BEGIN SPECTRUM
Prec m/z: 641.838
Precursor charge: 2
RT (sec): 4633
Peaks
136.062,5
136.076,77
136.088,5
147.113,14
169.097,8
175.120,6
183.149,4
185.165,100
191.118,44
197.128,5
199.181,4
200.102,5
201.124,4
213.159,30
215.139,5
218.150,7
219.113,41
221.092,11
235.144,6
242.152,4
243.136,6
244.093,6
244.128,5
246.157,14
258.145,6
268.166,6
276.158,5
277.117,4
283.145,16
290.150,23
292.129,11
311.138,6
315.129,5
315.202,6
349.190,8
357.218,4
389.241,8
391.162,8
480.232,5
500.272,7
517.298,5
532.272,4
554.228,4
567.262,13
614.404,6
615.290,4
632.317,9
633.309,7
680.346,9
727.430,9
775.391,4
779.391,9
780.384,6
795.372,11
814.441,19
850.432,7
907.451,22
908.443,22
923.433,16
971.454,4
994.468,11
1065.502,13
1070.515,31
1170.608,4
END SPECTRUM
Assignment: IVYGAFDQIEK
Reliability: 99%
Modified residues: none
Bonds covered: 9 of 10
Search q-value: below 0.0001
Taxon: Cupriavidus metallidurans
Stretches of unproven order: I1-V2
Fragment matches: y1 = 147.113, y2 = 276.158, y3 = 389.241, y4 = 517.298, y5 = 632.317, y6 = 779.391, y7 = 850.432, y8 = 907.451, y9 = 1070.515, b2 = 213.159, y2-H2O = 258.145, y4-NH3 = 500.272, a2 = 185.165, int(IE-CO) = 215.139, int(YG) = 221.092, int(QI) = 242.152, int(IE) = 243.136, int(DQ) = 244.093, int(YGA) = 292.129, int(FDQ) = 391.162, immonium Y = 136.076
Likely interfering peptide: AFAAGADISMMAK, charge 2, m/z 642.31; its peaks: y2 = 218.150, b2 = 219.113, b3 = 290.150, y3 = 349.190, y4 = 480.232, y5 = 567.262, y6 = 680.346, y7 = 795.372, y9 = 923.433, y10 = 994.468, y11 = 1065.502

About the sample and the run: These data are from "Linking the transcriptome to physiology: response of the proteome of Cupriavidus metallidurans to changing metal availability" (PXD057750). Taxon: Cupriavidus metallidurans CH34. Sample details: medium: Tris-buffered mineral salt medium with sodium gluconate. Digestion protease: trypsin. Spectra were recorded on Orbitrap Exploris 480 using HCD fragmentation.